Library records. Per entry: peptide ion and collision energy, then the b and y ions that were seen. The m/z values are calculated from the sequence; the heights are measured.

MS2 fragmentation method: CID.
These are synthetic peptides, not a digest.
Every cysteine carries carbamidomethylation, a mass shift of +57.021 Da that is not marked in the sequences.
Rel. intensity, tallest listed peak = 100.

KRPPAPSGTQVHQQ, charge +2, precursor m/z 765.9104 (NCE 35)
275.1350 16 y2
285.2033 4 b2
382.2561 4 b3
396.2298 5 b8++
399.1987 6 y7++
412.1939 4 y3
479.3089 4 b4
491.2411 6 y9++
511.2623 7 y4
550.3460 7 b5
575.2860 11 y11++
623.8124 11 y12++
628.8466 11 b12++
639.3209 4 y5
647.3987 6 b6
692.8759 100 b13++
701.8629 34 y13++
734.4308 48 b7
740.3686 14 y6
791.4523 8 b8
797.3900 1 y7
884.4221 16 y8
892.4999 3 b9
981.4749 11 y9
1119.6270 4 b11
1149.5647 2 y11
1246.6174 3 y12
1256.6858 35 b12
1384.7444 48 b13
1402.7186 1 y13

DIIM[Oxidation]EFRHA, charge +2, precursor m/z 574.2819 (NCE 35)
227.1139 12 y2
229.1183 26 b2
265.6453 1 y4++
330.1666 1 y5++
342.2024 12 b3
383.2150 18 y3
403.6843 22 y6++
460.2263 100 y7++
489.2378 9 b4
516.7684 27 y8++
529.7581 34 b8++
530.2834 65 y4
618.2803 7 b5
659.3260 45 y5
765.3488 3 b6
806.3614 57 y6
919.4454 20 y7
921.4499 34 b7
1032.5295 1 y8
1058.5088 1 b8

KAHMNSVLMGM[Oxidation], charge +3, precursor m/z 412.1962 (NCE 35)
166.0532 21 y1
169.1028 1 b3++
200.1394 1 b2
223.0747 38 y2
234.6230 1 b4++
291.6445 2 b5++
335.1605 2 b6++
337.1983 2 b3
354.1152 15 y3
384.6947 17 b7++
441.2367 37 b8++
467.1992 5 y4
468.2387 1 b4
506.7570 100 b9++
518.2247 2 y9++
535.2677 78 b10++
553.7432 2 y10++
566.2676 1 y5
582.2817 1 b5
653.2997 1 y6
669.3137 1 b6
767.3427 1 y7
768.3821 2 b7
881.4662 6 b8
898.3831 1 y8

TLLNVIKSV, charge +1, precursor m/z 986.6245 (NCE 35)
328.2231 2 b3
333.2133 6 y3
442.2660 6 b4
446.2973 10 y4
541.3344 51 b5
545.3657 4 y5
654.4185 54 b6
659.4086 9 y6
772.4927 11 y7
782.5134 14 b7
869.5455 100 b8
885.5768 1 y8

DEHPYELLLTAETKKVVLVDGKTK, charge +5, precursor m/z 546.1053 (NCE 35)
183.4395 2 y5+++
188.6314 1 y3++
191.5715 1 b3++
216.4623 2 y6+++
248.1605 5 y2
254.1570 1 y7+++
274.6556 2 y5++
321.6295 1 b5++
324.1898 3 y6++
376.2554 2 y3
380.7318 5 y7++
386.1508 7 b6++
405.5992 4 y11+++
479.1885 4 b4
479.8002 4 y9++
482.2960 12 y13+++
499.2349 24 b8++
539.6576 1 y15+++
543.8477 1 y10++
548.3038 20 y5
555.7769 22 b9++
606.3008 15 b10++
623.3315 10 b16+++
642.2518 18 b5
647.3723 62 y6
656.3543 53 b17+++
658.4190 18 y12++
694.0490 9 b18+++
706.3406 8 b12++
722.9403 18 y13++
750.1103 6 y20+++
756.8644 6 b13++
758.4589 18 y14++
760.4564 23 y7
771.2944 61 b6
782.4612 6 y21+++
784.4213 2 b21+++
808.9827 9 y15++
827.1196 1 b22+++
828.1475 1 y22+++
859.5247 6 y8
860.8022 4 b23+++
865.5247 4 y16++
884.3785 100 b7
934.4937 1 b16++
958.5931 2 y9
978.6088 1 y18++
997.4625 42 b8
1040.5698 1 b18++
1086.6881 1 y10
1110.5466 2 b9
1124.6617 1 y20++
1147.6176 1 b20++
1211.5942 1 b10
1214.7831 1 y11
1241.7177 1 y22++
1282.6313 1 b11
1290.6996 1 b23++
1315.8308 1 y12
1411.6740 1 b12
1512.7217 1 b13
1515.9105 1 y14
1640.8167 1 b14

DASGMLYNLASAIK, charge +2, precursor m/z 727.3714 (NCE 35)
260.1969 12 y2
274.1034 2 b3
331.1248 13 b4
331.2340 13 y3
418.2660 50 y4
440.2504 2 y8++
462.1653 20 b5
489.3031 27 y5
562.3126 2 y10++
575.2494 35 b6
590.8234 6 y11++
602.3872 12 y6
634.3394 30 y12++
669.8579 4 y13++
716.4301 40 y7
738.3127 9 b7
852.3557 6 b8
879.4935 100 y8
965.4397 18 b9
992.5775 65 y9
1036.4768 40 b10
1123.5088 22 b11
1123.6180 22 y10
1180.6394 12 y11
1194.5459 14 b12
1267.6715 4 y12
1307.6300 45 b13

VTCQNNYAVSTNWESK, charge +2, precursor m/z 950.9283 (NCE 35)
361.1540 1 b3
363.1874 2 y3
475.7325 1 y8++
489.2126 1 b4
549.2667 6 y4
603.2555 3 b5
649.8042 1 y11++
663.3097 12 y5
706.8257 1 y12++
717.2985 5 b6
764.3574 12 y6
770.8550 1 y13++
850.8703 20 y14++
851.3893 100 y7
880.3618 7 b7
901.3941 4 y15++
1021.4949 38 y9
1050.4673 32 b9
1137.4994 3 b10
1184.5582 13 y10
1238.5470 2 b11
1298.6012 9 y11
1352.5900 3 b12
1412.6440 11 y12
1538.6693 4 b13
1540.7026 4 y13
1667.7118 4 b14
1700.7333 1 y14
1754.7439 2 b15

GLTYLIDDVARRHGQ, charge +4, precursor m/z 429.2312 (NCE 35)
147.0764 1 y1
171.0820 5 y3++
171.1128 5 b2
204.0979 1 y2
242.1369 1 y6+++
249.1326 1 y4++
272.1605 1 b3
275.1597 2 y7+++
313.5020 6 y8+++
341.1568 1 y3
351.8443 14 y9+++
362.7017 7 y6++
389.5390 6 y10+++
412.2359 6 y7++
435.2238 1 b4
469.7494 17 y8++
481.5881 10 y12+++
497.2579 1 y4
504.2757 1 b13+++
515.2707 100 y13+++
523.2828 2 b14+++
527.2629 48 y9++
548.3079 4 b5
583.8049 7 y10++
609.3299 1 b11++
640.3469 10 y11++
653.3590 1 y5
661.3920 1 b6
687.3804 1 b12++
724.3961 1 y6
772.4024 1 y13++
776.4189 1 b7
823.4645 1 y7
891.4458 1 b8